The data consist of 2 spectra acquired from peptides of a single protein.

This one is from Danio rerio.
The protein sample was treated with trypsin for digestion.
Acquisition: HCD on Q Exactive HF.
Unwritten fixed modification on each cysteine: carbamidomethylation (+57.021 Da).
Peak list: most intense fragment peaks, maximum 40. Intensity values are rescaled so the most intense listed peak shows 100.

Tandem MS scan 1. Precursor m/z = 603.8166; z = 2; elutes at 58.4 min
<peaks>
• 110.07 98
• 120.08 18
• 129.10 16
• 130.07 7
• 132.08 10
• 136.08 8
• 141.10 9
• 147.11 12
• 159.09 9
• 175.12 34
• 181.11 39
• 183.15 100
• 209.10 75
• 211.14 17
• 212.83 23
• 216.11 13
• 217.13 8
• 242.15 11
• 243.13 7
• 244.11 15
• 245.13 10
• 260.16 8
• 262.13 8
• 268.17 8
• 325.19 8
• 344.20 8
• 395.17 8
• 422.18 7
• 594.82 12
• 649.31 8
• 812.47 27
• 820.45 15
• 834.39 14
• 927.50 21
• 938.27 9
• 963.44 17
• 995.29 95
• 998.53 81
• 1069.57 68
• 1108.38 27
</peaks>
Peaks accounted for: H immonium (110.07), F immonium (120.08), Y immonium (136.08), y1 (175.12), a2 (181.11), b2 (209.10), b3-H2O (262.13), b4 (395.17), parent-H2O^2+ (594.82), y6 (812.47), y7 (927.50), y8 (998.53), y9 (1069.57)
Candidate peptides:
1. HAADYFTLLR (confidence 99%)

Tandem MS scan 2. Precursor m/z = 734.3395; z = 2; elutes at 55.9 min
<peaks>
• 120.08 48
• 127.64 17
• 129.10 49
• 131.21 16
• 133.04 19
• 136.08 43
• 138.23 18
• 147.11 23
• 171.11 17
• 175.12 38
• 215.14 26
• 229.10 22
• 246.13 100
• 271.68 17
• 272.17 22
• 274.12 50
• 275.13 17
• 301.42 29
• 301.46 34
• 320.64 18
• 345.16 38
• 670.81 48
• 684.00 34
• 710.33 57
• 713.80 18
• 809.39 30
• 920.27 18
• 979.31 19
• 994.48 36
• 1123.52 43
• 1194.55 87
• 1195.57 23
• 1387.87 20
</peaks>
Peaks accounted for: F immonium (120.08), a1 (133.04), internal AV (171.11), y1 (175.12), a2 (246.13), b2 (274.12), b3 (345.16), y5 (710.33), y8 (994.48), y9 (1123.52), y10 (1194.55)
Candidate peptides:
1. CLAENAVFLCDR (confidence 99%)

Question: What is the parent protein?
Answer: ubiquitinyl hydrolase 1 (usp9, A0A8M2BF50).